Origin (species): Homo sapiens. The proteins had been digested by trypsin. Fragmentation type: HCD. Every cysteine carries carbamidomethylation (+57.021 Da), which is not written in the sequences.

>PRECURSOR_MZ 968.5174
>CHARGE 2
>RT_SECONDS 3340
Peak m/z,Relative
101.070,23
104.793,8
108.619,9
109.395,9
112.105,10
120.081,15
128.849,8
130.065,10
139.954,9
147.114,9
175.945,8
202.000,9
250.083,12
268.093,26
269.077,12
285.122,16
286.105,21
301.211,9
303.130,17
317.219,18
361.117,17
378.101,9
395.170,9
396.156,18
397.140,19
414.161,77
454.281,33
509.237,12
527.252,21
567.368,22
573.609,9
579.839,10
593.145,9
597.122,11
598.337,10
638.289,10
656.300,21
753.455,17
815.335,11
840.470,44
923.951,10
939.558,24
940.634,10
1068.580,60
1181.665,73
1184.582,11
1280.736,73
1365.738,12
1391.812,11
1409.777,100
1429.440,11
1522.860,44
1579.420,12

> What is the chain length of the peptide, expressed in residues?
Number of residues: 16.

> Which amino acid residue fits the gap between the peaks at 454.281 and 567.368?
The distance between the peaks is 113.087, which fits the residue mass of leucine or isoleucine (L/I), 113.084.

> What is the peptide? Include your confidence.
[+42.0106]-ENQLEVLEVSWLHGLK, probability 0.99

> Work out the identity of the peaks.
147.114 → y1
317.219 → y3
454.281 → y4
567.368 → y5
753.455 → y6
840.470 → y7
939.558 → y8
1068.580 → y9
1181.665 → y10
1280.736 → y11
1409.777 → y12
1522.860 → y13
286.105 → b2
414.161 → b3
527.252 → b4
656.300 → b5
268.093 → b2-H2O
269.077 → b2-NH3
396.156 → b3-H2O
397.140 → b3-NH3
509.237 → b4-H2O
638.289 → b5-H2O
101.070 → imm. Q

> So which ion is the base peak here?
Assignment for m/z 1409.777: y12, i.e. the last 12 residues (EVLEVSWLHGLK), charge 1+.

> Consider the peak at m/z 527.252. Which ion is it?
The m/z 527.252 peak is b4, meaning the first 4 residues (ENQL), charge 1+.

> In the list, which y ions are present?
y1, y3, y4, y5, y6, y7, y8, y9, y10, y11, y12 and y13.